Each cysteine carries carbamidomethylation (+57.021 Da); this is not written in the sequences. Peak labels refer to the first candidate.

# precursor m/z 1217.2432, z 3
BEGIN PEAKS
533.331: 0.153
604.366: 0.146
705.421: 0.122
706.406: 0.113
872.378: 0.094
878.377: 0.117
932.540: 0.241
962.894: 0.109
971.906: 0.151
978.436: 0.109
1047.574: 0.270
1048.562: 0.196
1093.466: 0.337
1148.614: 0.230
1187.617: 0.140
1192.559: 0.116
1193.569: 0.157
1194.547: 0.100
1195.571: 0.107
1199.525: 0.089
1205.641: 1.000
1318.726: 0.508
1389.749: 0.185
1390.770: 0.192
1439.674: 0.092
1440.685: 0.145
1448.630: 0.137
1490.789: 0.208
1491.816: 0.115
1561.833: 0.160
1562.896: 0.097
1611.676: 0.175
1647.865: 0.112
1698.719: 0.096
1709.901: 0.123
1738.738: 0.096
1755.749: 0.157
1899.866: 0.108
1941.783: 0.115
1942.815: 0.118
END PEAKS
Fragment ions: 533.331: y5 | 604.366: y6 +A | 705.421: y7 +T | 932.540: y9 +NL | 1047.574: y10 +N(deam) | 1148.614: y11 +T | 1205.641: y12 +G | 1318.726: y13 +I | 1389.749: y14 +A | 1490.789: y15 +T | 1561.833: y16 +A | 978.436: b8 | 1093.466: b9 +D | 1448.630: b13 | 1611.676: b14 +Y | 1698.719: b15 +S | 1755.749: b16 +G | 878.377: b16^2 | 1941.783: b17 +W | 1187.617: y12-18 | 962.894: b17-17^2
Peptide candidates: {"DGYQLYHTDPSGNYSGWFATAIGTN(deam)NLTASSVLK": 0.95}
Chemical formula: C163H237N41O55; Error: +1.9 ppm; Bonds covered: 18 of 33; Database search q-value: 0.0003; Measured neutral mass: 3648.708 Da; Stretches of unproven order: D1-T8, P10-N13, N26-L27, S30-K34

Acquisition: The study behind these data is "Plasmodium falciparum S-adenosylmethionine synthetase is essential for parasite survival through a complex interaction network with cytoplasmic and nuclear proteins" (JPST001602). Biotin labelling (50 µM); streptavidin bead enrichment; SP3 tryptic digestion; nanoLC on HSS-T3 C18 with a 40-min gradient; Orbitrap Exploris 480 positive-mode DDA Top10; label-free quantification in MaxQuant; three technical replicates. Digestion: trypsin. The method of fragmentation was HCD.